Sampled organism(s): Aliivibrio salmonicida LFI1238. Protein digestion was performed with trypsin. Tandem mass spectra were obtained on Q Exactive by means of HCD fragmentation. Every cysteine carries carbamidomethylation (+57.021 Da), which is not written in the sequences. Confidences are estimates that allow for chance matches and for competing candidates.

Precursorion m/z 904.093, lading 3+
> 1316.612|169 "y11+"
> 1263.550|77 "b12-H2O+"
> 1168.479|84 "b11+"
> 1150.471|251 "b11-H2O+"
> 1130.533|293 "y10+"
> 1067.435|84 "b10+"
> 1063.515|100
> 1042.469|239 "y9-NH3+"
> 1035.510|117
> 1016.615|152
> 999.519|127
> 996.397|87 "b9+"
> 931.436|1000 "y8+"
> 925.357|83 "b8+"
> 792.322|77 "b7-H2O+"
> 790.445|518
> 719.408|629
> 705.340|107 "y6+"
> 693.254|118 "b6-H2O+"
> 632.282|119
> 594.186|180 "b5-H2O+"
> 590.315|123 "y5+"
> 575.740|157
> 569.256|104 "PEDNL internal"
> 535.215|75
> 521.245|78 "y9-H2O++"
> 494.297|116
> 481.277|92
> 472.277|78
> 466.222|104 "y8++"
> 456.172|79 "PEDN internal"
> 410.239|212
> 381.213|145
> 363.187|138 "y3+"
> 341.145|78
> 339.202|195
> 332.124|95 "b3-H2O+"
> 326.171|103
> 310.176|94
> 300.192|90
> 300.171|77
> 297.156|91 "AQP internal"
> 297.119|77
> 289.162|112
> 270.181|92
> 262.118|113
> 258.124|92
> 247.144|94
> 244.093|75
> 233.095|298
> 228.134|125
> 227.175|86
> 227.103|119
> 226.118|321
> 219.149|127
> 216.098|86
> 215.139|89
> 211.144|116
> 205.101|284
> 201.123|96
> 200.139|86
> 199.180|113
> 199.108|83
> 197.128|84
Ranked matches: {"EGYDM[+15.9949]VVDAATLLWAQPEDNLSEK": "probable"}
Explained intensity: 38% | Source protein: Chaperone protein skp (VSAL_I2418, B6EK48) | Protein positions: 142-165 | Protein's organism: Aliivibrio salmonicida | Measured neutral mass: 2709.257 Da